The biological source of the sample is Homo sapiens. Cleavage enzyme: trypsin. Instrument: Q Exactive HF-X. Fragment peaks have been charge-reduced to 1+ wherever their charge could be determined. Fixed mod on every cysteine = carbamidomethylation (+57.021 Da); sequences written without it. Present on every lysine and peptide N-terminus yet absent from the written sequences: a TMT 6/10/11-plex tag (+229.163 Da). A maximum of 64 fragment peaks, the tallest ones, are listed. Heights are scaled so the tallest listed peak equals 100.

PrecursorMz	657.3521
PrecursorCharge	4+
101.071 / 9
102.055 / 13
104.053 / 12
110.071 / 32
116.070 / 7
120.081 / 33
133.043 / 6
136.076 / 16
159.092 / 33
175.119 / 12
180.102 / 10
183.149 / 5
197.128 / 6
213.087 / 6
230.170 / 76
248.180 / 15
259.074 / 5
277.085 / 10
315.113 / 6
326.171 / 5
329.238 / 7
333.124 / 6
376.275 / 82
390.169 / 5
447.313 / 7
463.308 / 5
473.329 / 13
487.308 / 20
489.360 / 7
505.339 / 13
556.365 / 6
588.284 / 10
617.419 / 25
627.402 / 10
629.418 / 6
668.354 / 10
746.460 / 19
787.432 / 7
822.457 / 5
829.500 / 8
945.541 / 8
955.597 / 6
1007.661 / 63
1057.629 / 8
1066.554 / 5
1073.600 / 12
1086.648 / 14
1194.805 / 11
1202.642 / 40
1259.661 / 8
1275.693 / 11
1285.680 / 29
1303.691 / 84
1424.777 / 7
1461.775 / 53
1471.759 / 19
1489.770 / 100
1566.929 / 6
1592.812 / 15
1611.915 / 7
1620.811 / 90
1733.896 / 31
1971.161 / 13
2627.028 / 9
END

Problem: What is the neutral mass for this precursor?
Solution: Neutral mass: 2625.379 Da; formula: (m/z − 1.00728) × 4.

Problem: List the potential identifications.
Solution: ENDKQETWMLM[Oxidation]ELQK
Posterior probability: 0.95
Alternatives: n/a

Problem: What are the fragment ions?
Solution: 101.071 is immonium Q, 102.055 is immonium E, 104.053 is immonium M, 159.092 is immonium W, 230.170 is tag ion, 259.074 is internal M[Oxidation]E-H2O, 277.085 is internal M[Oxidation]E, 376.275 is y1, 390.169 is internal LM[Oxidation]E, 487.308 is y2-NH3, 588.284 is b3, 617.419 is y3, 746.460 is y4, 829.500 is y5-CH4SO, 945.541 is b4, 1073.600 is b5, 1202.642 is b6, 1275.693 is a7, 1285.680 is b7-H2O, 1303.691 is b7, 1461.775 is a8, 1471.759 is b8-H2O, 1489.770 is b8, 1592.812 is a9, 1620.811 is b9, 1733.896 is b10

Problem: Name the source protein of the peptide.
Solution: Desmoplakin (DSP, P15924), residues 660 to 674.